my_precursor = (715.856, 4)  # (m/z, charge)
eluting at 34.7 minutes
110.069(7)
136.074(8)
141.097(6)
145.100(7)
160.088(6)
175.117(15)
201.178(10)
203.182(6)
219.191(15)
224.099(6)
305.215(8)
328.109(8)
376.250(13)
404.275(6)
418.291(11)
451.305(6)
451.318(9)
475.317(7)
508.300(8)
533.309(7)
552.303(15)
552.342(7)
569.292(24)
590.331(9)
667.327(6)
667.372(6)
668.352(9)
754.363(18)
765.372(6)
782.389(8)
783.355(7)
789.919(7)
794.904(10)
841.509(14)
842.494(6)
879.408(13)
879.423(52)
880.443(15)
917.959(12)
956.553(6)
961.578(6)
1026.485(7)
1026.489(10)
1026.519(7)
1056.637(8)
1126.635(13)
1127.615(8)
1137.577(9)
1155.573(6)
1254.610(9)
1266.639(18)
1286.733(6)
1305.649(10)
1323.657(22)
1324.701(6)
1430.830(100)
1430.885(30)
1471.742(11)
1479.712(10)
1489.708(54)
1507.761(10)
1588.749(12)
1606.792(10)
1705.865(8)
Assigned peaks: {"immonium Y": 136.074, "y1": 175.117, "b7++": 569.292, "b11++": 754.363, "b12-H2O++": 794.904, "y7": 879.423, "b14++": 917.959, "y8": 1026.489, "b7": 1137.577, "y10": 1254.610, "b8": 1266.639, "b9-H2O": 1305.649, "b9": 1323.657, "b11-H2O": 1489.708, "b11": 1507.761, "b12": 1606.792, "b13": 1705.865}
Likeliest peptide: [iTRAQ8plex]-TRPSFEDEGPSVVEFPDDYTIR, 0.90
Chemical formula: C120[13C]7H190N31[15N]O43
Theoretical neutral mass: 2859.3870 Da
Intensity explained: 37%
Bonds covered: 9 of 21
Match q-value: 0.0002
Residues the ladder does not order: T1-D7, P10-S11, P16-I21

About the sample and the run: Derived from Arachis hypogaea. Experimental condition: run type: fraction series; material: shell; extract: high-pH reversed-phase peptide fraction; itraq channels: mixed treatment conditions. The digest was prepared with trypsin. For these measurements the instrument was TripleTOF 5600.